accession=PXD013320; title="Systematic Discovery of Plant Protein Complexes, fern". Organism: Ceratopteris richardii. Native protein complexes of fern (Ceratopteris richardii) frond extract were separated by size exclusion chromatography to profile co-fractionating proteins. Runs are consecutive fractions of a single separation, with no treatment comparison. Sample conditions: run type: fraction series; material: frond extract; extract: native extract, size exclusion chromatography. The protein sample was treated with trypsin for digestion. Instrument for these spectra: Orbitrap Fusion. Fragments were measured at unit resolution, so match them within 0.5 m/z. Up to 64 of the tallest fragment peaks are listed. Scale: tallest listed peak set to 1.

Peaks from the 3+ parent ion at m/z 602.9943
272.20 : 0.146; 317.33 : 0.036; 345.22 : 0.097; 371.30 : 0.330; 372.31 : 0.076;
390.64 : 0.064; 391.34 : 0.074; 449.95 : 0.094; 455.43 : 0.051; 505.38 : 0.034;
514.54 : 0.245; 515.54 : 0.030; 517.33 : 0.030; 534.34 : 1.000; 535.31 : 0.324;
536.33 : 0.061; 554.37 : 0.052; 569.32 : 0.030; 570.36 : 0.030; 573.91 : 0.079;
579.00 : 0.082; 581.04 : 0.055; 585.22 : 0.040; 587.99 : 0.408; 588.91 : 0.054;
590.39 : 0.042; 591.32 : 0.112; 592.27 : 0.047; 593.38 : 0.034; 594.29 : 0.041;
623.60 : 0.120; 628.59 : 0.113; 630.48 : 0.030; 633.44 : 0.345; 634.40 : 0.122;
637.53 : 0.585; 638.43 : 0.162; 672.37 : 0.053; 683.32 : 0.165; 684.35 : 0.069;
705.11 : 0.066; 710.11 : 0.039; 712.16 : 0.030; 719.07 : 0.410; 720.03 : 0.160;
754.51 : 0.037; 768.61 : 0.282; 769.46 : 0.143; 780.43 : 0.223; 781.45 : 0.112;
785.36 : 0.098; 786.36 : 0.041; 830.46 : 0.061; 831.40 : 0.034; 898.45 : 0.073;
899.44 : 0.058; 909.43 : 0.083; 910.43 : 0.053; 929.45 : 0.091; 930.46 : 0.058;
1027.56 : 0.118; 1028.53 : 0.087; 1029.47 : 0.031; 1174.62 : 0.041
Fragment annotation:
  272.20 y2
  371.30 y3
  534.34 y4
  633.44 y5
  780.43 y6
  909.43 y7
  455.43 y7 2+
  683.32 y11 2+
  345.22 b3
  672.37 b6
  785.36 b7
  898.45 b8
  449.95 b8 2+
  1027.56 b9
  514.54 b9 2+
  1174.62 b10
  587.99 b10 2+
  637.53 b11 2+
  719.07 b12 2+
  768.61 b13 2+
  517.33 y4-NH3
  579.00 b10-H2O 2+
  628.59 b11-H2O 2+
  372.31 y3 iso1
  535.31 y4 iso1
  634.40 y5 iso1
  781.45 y6 iso1
  786.36 b7 iso1
  910.43 y7 iso1
  1028.53 b9 iso1
Peptide call: SEKPTELLEFVYVPR, firm, 99%
PTMs: none
Molecular formula: C84H131N19O25
Calculated mass: 1805.9564 Da
Share of listed intensity explained: 74%
Protein: Lipoxygenase (KP509_04G085100, A0A8T2UYV8)
Taxon: Ceratopteris richardii
Measured neutral mass: 1805.961 Da
Residues whose order the peaks leave open: S1-K3, T5-E6, P14-R15